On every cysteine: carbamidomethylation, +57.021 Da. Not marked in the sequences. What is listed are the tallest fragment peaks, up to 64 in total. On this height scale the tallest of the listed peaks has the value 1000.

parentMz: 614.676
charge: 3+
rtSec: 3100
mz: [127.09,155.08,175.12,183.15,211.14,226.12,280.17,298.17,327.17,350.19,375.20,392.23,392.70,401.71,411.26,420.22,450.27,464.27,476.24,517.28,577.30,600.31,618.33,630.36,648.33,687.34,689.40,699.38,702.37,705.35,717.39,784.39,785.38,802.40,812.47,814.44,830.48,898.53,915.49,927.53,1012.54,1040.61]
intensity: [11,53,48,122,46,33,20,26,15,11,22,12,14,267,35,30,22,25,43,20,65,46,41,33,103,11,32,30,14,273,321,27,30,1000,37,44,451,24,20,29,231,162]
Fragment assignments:
y1 175.12
y3 375.20
y4 476.24
y5 577.30
y6 648.33
y7 705.35
y8 802.40
y8^2 401.71
y9 915.49
y10 1012.54
b4 420.22
b5 517.28
b6 618.33
b7 717.39
b8 830.48
b9 927.53
b9^2 464.27
b10 1040.61
y7-H2O 687.34
y8-H2O 784.39
y8-NH3 785.38
y8-H2O^2 392.70
b6-H2O 600.31
b7-H2O 699.38
b7-H2O^2 350.19
b8-H2O 812.47
a4 392.23
a7 689.40
internal PG-CO 127.09
internal PG 155.08
internal IP-CO 183.15
internal IP 211.14
internal PGA 226.12
internal PTV-H2O 280.17
internal PTV 298.17
internal PGAT 327.17
internal PTVI 411.26
Interpretation: KAGYPTVIPIPGATTAER
Confidence: secure
Calculated monoisotopic mass: 1841.0047 Da | Intensity explained: 96% | Bonds covered: 13 of 17

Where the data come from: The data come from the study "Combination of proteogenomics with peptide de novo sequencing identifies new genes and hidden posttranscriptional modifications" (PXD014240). Sample source (organism): Sordaria macrospora. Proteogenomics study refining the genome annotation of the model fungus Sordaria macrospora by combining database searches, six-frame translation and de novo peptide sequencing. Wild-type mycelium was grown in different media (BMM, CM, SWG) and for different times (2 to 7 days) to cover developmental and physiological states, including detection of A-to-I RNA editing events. Experimental condition: strain: R19027 (wild type); genotype: wild type; genome: PRJNA391581; material: mycelium; time: 7 days; medium: BMM liquid medium; method: trypsin digestion, pH 8. The proteins were cleaved with trypsin.